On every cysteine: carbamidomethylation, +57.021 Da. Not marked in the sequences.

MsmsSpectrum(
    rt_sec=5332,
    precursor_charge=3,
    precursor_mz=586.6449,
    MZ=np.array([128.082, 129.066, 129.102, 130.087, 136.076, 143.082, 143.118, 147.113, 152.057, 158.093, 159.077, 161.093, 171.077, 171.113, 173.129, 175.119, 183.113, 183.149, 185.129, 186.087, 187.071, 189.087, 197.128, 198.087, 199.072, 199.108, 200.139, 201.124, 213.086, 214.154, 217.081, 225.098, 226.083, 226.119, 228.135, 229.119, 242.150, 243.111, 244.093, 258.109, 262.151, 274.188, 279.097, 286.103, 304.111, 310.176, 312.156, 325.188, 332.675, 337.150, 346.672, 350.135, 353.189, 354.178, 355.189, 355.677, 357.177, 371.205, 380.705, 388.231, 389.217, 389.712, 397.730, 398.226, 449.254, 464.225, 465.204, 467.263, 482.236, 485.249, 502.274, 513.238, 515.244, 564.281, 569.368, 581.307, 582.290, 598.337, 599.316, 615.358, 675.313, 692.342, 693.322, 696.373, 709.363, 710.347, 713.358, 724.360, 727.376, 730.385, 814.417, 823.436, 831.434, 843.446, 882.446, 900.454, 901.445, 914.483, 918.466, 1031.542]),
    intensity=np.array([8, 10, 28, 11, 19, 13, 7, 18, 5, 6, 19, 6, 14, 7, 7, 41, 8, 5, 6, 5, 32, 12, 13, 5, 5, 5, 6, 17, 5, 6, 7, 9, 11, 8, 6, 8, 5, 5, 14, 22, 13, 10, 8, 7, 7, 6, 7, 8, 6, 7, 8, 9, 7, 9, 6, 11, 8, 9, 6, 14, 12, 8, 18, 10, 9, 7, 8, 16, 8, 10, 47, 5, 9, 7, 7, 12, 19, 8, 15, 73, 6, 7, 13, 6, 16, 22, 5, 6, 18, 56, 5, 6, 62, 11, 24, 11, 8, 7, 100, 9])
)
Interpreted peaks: 158.093 [y1-NH3], 161.093 [int ST-CO], 171.077 [int ST-H2O], 173.129 [int IS-CO], 175.119 [y1], 183.113 [int IS-H2O], 189.087 [int ST], 199.072 [int TD-H2O], 200.139 [int LN-CO], 201.124 [int IS], 214.154 [int QI-CO], 217.081 [int TD], 225.098 [b2-H2O], 226.083 [b2-NH3], 228.135 [int LN], 229.119 [int LD], 242.150 [int QI], 243.111 [b2], 244.093 [int DQ], 274.188 [y2], 354.178 [b3-NH3], 355.189 [b6-H2O^2+], 355.677 [b6-NH3^2+], 357.177 [int LDQ], 371.205 [b3], 388.231 [y3], 467.263 [b4-NH3], 485.249 [y4-NH3], 502.274 [y4], 581.307 [b5-H2O], 582.290 [b5-NH3], 598.337 [y5-NH3], 599.316 [b5], 615.358 [y5], 709.363 [b6-H2O], 710.347 [b6-NH3], 713.358 [y6-NH3], 727.376 [b6], 730.385 [y6], 823.436 [b7-NH3], 831.434 [y7], 900.454 [y8-H2O], 901.445 [y8-NH3], 918.466 [y8], 1031.542 [y9]
Peptide matches:
* QNKLDQISTDLNNVR | 0.99
Modified residues: none
Molecular formula: C72H124N24O27
Precursor mass error: +3.5 ppm
Cleavages seen: 12 of 14
Protein: Oligomycin sensitivity conferral protein (atp-3, Q7JNG1)
Protein positions: 66-80
Species: Caenorhabditis elegans
Residues whose order the peaks leave open: Q1-N2, L4-D5

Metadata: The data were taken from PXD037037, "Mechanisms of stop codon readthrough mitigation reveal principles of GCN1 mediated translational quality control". The study covers Caenorhabditis elegans and Homo sapiens. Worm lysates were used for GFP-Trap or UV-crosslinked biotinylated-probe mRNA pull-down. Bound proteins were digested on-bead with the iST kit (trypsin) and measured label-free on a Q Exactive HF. Proteolytic enzyme: trypsin. Which instrument and fragmentation? Q Exactive HF and HCD.